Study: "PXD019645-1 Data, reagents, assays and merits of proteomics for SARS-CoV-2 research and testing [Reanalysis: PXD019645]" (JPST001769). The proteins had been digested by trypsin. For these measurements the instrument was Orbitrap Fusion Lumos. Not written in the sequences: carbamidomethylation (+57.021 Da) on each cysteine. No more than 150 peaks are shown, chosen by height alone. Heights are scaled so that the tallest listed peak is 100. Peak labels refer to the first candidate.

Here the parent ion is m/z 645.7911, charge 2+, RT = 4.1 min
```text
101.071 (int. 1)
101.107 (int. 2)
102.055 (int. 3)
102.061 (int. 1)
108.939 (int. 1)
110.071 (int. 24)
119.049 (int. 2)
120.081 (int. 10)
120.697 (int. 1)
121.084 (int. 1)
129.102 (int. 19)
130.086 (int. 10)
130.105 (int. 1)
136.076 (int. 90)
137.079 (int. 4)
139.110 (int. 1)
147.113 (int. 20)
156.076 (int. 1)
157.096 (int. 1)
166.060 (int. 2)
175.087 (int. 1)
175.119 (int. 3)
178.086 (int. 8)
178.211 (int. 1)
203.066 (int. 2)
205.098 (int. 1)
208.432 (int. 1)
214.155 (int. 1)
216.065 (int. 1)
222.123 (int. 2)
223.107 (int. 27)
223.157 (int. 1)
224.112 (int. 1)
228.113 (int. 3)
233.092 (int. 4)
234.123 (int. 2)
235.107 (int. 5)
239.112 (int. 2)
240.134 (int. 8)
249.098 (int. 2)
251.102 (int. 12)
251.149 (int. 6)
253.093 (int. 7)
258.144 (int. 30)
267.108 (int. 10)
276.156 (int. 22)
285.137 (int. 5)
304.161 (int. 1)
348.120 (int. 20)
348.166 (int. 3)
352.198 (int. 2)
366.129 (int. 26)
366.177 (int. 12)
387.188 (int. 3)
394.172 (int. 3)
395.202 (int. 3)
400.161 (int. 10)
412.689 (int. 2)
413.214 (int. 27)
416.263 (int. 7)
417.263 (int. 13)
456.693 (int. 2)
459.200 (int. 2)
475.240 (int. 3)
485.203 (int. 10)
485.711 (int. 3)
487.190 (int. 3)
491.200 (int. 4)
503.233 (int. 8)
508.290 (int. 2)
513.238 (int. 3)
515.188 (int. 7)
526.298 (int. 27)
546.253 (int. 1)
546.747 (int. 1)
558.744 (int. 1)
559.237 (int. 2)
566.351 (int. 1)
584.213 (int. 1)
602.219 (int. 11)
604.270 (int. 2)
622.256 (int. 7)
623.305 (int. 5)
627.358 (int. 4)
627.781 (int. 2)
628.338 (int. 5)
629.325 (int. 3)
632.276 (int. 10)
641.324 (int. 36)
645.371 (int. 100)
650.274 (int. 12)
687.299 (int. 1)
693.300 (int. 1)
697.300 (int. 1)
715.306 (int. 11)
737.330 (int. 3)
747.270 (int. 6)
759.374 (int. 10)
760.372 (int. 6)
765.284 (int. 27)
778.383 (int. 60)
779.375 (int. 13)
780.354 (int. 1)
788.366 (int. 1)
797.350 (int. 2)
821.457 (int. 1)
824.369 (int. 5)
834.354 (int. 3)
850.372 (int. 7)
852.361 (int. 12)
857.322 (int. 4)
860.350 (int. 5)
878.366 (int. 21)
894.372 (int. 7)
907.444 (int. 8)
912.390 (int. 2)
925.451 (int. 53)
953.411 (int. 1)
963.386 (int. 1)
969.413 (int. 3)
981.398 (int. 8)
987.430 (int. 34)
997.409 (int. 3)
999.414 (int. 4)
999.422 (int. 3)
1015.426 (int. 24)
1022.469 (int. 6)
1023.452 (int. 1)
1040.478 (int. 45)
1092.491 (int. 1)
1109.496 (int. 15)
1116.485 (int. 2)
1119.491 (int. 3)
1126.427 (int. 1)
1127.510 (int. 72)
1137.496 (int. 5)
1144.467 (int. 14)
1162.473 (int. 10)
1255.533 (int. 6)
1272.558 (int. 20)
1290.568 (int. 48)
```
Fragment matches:
136.076,Y immonium
1127.510,y9
778.383,y6
925.451,y7
1290.568,precursor
1040.478,y8
641.324,y5
987.430,a8
258.144,y2-H2O
526.298,y4
413.214,y3
765.284,b6
223.107,a2
366.129,b3
1015.426,b8
110.071,H immonium
276.156,y2
878.366,b7
348.120,b3-H2O
147.113,y1
129.102,y1-H2O
1109.496,y9-H2O
1144.467,b9
366.177,int. HDL
251.102,b2
130.086,y1-NH3
400.161,int. DFH
120.081,F immonium
267.108,int. HE
503.233,int. HDLH
907.444,y7-H2O
515.188,int. DFHD
253.093,int. HD
850.372,a7
1022.469,y8-H2O
251.149,int. LH
747.270,b6-H2O
860.350,b7-H2O
285.137,int. FH
137.079,Y immonium M+1
233.092,b2-H2O
487.190,int. SDFH
395.202,y3-H2O
997.409,b8-H2O
102.055,E immonium
203.066,int. SD
249.098,int. HE-H2O
508.290,y4-H2O
239.112,int. HE-CO
101.107,K immonium
224.112,a2 M+1
1023.452,y8-NH3
130.105,y1-H2O M+1
223.157,int. LH-CO
121.084,F immonium M+1
Hits:
* YSDFHDLHEK (confidence 99%)
Modifications: none
Theoretical neutral mass: 1289.5677 Da
Intensity explained: 69%